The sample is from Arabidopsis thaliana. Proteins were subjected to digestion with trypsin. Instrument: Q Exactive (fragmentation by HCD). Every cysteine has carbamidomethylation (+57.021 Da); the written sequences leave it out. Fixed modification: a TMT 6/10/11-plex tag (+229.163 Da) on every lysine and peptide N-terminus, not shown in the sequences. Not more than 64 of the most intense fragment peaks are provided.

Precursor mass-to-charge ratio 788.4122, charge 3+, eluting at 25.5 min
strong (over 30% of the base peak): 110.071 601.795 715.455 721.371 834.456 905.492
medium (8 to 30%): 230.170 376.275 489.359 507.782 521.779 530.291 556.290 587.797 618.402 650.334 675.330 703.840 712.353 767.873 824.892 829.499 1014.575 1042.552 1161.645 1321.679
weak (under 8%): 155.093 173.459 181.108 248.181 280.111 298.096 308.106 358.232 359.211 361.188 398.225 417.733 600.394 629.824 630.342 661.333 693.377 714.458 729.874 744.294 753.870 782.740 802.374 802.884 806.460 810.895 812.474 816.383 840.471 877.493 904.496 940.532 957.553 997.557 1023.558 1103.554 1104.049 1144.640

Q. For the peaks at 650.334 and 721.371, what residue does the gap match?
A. A gap of 71.037 fits alanine (A), residue mass 71.037.

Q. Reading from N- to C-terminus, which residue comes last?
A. Lysine (K)

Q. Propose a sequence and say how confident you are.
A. EYQALAHCFGQNPELK
ID confidence: 0.99

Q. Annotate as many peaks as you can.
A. y4 (715.455) | b6 (905.492) | b5 (834.456) | b4 (721.371) | immonium H (110.071) | b8++ (601.795) | y7 (1014.575) | y5 (829.499) | y2 (489.359) | y1 (376.275) | b7++ (521.779) | b12++ (824.892) | b3 (650.334) | y8 (1161.645) | whole tag (230.170) | b11++ (767.873) | b10++ (703.840) | b7 (1042.552) | y3 (618.402) | y9 (1321.679) | b9++ (675.330) | precursor-NH3+++ (782.740) | b1 (359.211) | a5 (806.460) | internal HC (298.096) | y6 (957.553) | b12-NH3++ (816.383) | y10++ (729.874) | y5-NH3 (812.474) | a4 (693.377) | internal CF-CO (280.111) | y6-NH3 (940.532) | internal CF (308.106) | y7-NH3 (997.557) | a6 (877.493) | y4++ (358.232) | y3-H2O (600.394)

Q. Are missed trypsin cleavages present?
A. Count: 0.

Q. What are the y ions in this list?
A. y1, y2, y3, y4, y5, y6, y7, y8, y9 and y10.

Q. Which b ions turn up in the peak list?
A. b1, b3, b4, b5, b6, b7, b8, b9, b10, b11 and b12.